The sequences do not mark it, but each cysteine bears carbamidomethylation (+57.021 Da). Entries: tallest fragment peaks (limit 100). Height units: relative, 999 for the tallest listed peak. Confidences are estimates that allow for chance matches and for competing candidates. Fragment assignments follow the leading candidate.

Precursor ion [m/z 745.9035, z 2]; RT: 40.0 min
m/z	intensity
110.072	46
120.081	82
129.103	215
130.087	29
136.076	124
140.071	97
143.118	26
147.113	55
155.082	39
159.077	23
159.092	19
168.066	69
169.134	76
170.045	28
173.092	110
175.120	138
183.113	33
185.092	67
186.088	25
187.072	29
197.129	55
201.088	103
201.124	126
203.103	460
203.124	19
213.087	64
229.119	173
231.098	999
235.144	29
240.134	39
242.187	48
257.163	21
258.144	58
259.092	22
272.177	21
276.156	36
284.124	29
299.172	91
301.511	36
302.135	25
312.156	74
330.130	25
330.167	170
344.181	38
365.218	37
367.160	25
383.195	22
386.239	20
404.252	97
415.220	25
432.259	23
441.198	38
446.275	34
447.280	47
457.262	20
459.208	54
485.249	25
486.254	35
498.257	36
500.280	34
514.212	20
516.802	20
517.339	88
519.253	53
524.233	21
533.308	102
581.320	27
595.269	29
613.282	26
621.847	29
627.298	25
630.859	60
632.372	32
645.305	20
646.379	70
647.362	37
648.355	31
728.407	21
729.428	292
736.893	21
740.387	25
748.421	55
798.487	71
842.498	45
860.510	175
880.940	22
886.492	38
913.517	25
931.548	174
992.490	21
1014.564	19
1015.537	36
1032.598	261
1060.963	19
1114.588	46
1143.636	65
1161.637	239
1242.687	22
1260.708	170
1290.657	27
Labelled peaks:
147.113 → y1
276.156 → y2
404.252 → y3
517.339 → y4
646.379 → y5
860.510 → y7
931.548 → y8
1032.598 → y9
516.802 → y9++
1161.637 → y10
581.320 → y10++
1260.708 → y11
630.859 → y11++
231.098 → b2
330.167 → b3
459.208 → b4
129.103 → y1-H2O
130.087 → y1-NH3
258.144 → y2-H2O
386.239 → y3-H2O
842.498 → y7-H2O
1143.636 → y10-H2O
1242.687 → y11-H2O
621.847 → y11-H2O++
213.087 → b2-H2O
312.156 → b3-H2O
441.198 → b4-H2O
613.282 → b6-H2O
203.103 → a2
736.893 → precursor-H2O++
155.082 → int TA-H2O
173.092 → int TA
201.124 → int EV-CO
229.119 → int EV
242.187 → int LK
284.124 → int ETA-H2O
302.135 → int ETA
344.181 → int LTE
415.220 → int ETAL
Interpretation: TEVETALTELKEK
Estimated probability: 99%
Modifications: none | Mass error: +3.3 ppm | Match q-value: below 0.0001 | From protein: Chaperone protein DnaK (dnaK, A0ABY6IB50) | Position in protein: 534-546 | Organism: Streptomyces peucetius | Observed mass: 1489.792 Da
Likely co-fragmented peptide: AEEYGSHDKTFEIPVTGTVR/3 at m/z 746.04, with y1 175.120, b2 201.088, b3 330.130, y4 432.259, y5 533.308, y6 632.372, y7 729.428

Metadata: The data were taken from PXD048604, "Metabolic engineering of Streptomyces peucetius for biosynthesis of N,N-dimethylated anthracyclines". Source species: Streptomyces peucetius subsp. caesius. Proteins were subjected to digestion with trypsin. Instrument = Q Exactive HF; fragmentation = HCD.